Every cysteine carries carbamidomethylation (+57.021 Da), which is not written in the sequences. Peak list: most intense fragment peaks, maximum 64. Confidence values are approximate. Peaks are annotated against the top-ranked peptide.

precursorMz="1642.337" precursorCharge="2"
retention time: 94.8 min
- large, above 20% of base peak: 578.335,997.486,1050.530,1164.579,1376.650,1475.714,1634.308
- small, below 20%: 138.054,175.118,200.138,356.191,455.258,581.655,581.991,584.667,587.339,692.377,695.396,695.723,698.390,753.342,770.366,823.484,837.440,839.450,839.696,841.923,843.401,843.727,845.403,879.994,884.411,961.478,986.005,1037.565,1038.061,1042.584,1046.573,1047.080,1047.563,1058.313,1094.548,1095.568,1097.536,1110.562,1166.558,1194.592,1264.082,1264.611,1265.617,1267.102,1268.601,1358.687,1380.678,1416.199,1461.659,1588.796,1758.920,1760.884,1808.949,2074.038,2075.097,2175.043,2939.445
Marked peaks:
175.118 y1
200.138 a2
356.191 b3
455.258 b4
578.335 y5
753.342 b7-NH3
770.366 b7
884.411 b8
997.486 b9
1050.530 y9
1110.562 b10
1164.579 y10
1194.592 b11-NH3
1376.650 y12
1380.678 b12-NH3
1475.714 y13
1588.796 y14
1758.920 y16
1808.949 b16
Proposed peptide: NIQVDEANLLTWQGLIVPDNPPYDKGAFR
Confidence: very high, 99%
Alternatives: n/a
Calculated mass: 3282.6673 Da | Backbone bonds with an ion: 14 of 28 | Protein: Ubiquitin-conjugating enzyme E2 L3 (UBE2L3, P68036) | Residues: 24-52 | Organism: Homo sapiens | Residues the ladder does not order: N1-Q3, D5-A7, T11-Q13, G14-L15, P18-D19, P21-D24, K25-F28

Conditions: The sample under study is from Homo sapiens. Sample conditions: extract: whole proteome; method: triplex SILAC (light/medium/heavy), basic reversed-phase fractionation, Q Exactive; silac mix: light lenalidomide 1 uM, medium lenalidomide 10 uM, heavy DMSO; fraction: 20. Proteins were cut into peptides with trypsin. The data were collected using HCD fragmentation.